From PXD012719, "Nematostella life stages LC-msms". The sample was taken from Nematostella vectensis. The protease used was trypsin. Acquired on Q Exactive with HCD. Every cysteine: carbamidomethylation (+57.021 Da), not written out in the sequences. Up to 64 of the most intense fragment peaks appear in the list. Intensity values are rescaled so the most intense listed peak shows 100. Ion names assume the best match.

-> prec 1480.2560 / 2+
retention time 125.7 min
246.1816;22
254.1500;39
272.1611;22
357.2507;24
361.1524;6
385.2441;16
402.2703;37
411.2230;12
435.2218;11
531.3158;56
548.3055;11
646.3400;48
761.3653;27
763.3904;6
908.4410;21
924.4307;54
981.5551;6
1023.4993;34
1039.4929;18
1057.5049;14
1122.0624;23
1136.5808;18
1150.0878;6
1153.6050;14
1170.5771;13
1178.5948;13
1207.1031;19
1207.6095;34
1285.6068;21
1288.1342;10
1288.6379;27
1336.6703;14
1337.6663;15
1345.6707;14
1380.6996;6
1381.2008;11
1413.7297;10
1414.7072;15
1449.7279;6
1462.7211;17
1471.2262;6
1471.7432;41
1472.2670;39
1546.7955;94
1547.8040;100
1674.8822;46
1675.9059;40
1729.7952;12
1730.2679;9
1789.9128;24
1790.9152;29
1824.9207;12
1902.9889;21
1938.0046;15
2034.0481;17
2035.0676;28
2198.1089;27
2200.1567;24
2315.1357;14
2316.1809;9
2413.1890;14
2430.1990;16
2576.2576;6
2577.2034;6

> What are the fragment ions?
246.18 = y2 +VK, 402.27 = y4 +GV, 531.32 = y5 +E, 646.34 = y6 +D, 761.37 = y7 +D, 924.43 = y8 +Y, 1023.50 = y9 +V, 1136.58 = y10 +I, 1207.61 = y11 +A, 1336.67 = y12 +E, 1449.73 = y13 +I, 1546.80 = y14 +P, 1674.88 = y15 +K, 1789.91 = y16 +D, 1902.99 = y17 +L, 2034.05 = y18 +M, 1288.13 = y23++, 272.16 = b3 +LSA, 385.24 = b4 +I, 548.31 = b5 +Y, 763.39 = b8 +GGT, 1057.50 = b10 +YM, 1170.58 = b11 +L, 1285.61 = b12 +D, 1413.73 = b13 +K, 1414.71 = y26-H2O++, 254.15 = b3-H2O, 908.44 = b9-H2O, 1039.49 = b10-H2O, 357.25 = a4, 1471.23 = prec-H2O++, 1471.74 = prec-NH3++, 411.22 = internal PIEA, 435.22 = internal SAIY, 1288.64 = y23++ iso1, 1337.67 = y12 iso1, 1547.80 = y14 iso1, 1790.92 = y16 iso1, 2035.07 = y18 iso1

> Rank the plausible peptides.
LSAIYGGTYMLDKPIEAIVYDDEGVVK
Conf.: 0.99

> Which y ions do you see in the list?
y2, y4, y5, y6, y7, y8, y9, y10, y11, y12, y13, y14, y15, y16, y17, y18 and y23.

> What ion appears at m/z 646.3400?
The peak at m/z 646.3400 is y6: the last 6 residues (DEGVVK), charge 1+.